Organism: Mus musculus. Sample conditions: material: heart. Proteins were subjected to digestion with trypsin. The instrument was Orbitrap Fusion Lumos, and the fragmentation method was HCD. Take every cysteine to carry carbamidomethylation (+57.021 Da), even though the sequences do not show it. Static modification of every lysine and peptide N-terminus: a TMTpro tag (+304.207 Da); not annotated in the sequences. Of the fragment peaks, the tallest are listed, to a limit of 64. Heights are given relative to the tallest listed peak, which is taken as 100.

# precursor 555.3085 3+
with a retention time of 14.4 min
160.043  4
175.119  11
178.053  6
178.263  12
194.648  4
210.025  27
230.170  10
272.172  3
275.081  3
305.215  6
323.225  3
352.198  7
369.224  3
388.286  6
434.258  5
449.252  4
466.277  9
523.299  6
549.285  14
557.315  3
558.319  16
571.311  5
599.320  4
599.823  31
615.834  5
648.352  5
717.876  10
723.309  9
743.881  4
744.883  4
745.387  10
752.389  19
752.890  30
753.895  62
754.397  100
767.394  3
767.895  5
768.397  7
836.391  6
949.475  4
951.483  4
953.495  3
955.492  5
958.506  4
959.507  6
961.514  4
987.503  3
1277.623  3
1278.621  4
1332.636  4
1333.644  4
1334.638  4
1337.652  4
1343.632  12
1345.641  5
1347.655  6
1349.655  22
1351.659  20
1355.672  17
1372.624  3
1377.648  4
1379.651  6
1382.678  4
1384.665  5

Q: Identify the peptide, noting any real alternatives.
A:
#1 EDCKGPPPR (99%)

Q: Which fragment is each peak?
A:
- y(1), 175.119
- y(2), 272.172
- y(3), 369.224
- y(4), 466.277
- y(5), 523.299
- y(7)^2, 558.319
- y(8)^2, 615.834
- b(1), 434.258
- b(2), 549.285
- b(4)^2, 571.311
- b(5)^2, 599.823
- b(6)^2, 648.352
- y(3)-17, 352.198
- y(4)-17, 449.252
- tag ion, 305.215

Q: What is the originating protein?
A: Complement factor H (Cfh, P06909), residues 19 to 27.

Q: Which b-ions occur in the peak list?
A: b1, b2, b4, b5 and b6.

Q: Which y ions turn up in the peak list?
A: y1, y2, y3, y4, y5, y7 and y8.

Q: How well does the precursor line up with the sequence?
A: Theoretical m/z = 555.3076, thus error = +1.7 ppm.